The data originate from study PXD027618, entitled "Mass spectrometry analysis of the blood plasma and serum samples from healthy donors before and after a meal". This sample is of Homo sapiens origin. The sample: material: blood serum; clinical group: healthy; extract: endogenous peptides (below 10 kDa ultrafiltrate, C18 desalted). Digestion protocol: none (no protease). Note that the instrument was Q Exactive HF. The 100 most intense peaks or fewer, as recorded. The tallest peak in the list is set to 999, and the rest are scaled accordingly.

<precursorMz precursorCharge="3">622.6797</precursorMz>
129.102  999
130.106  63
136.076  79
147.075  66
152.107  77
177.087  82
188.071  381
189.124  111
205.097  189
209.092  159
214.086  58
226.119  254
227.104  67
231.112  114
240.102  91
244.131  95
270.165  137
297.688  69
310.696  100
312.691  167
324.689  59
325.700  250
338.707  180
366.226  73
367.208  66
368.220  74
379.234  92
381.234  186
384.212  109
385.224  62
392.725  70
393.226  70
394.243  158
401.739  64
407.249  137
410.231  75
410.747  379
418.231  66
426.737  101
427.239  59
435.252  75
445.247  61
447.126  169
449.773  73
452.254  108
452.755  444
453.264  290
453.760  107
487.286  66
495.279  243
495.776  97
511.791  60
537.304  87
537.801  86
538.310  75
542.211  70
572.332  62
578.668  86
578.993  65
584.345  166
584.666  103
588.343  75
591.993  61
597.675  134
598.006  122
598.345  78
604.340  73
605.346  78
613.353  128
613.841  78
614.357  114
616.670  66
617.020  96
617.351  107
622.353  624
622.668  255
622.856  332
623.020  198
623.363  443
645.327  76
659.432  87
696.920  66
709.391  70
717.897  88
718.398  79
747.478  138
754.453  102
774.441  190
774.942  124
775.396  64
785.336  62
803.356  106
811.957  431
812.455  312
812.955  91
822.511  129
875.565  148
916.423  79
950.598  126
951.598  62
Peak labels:
- Y immonium, 136.076
- y2, 189.124
- b2-H2O, 226.119
- b2-NH3, 227.104
- b2, 244.131
- precursor-H2O(3+), 616.670
- y6, 659.432
- y12(2+), 696.920
- y13(2+), 754.453
- b7-H2O, 785.336
- b7, 803.356
- y14(2+), 811.957
- y14(2+) iso1, 812.455
- y14(2+) iso2, 812.955
- y7, 822.511
- b8, 916.423
- y8, 950.598
- y8 iso1, 951.598
Sequences that fit:
  DKDDESLIKYKKTLLG (prob. 99%)
PTMs: none | Mass error: +1.4 ppm | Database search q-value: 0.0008 | Species: Homo sapiens | Measured neutral mass: 1865.017 Da | Order not fixed by the main ion series: D1-K2, E5-L7, K11-L14, L15-G16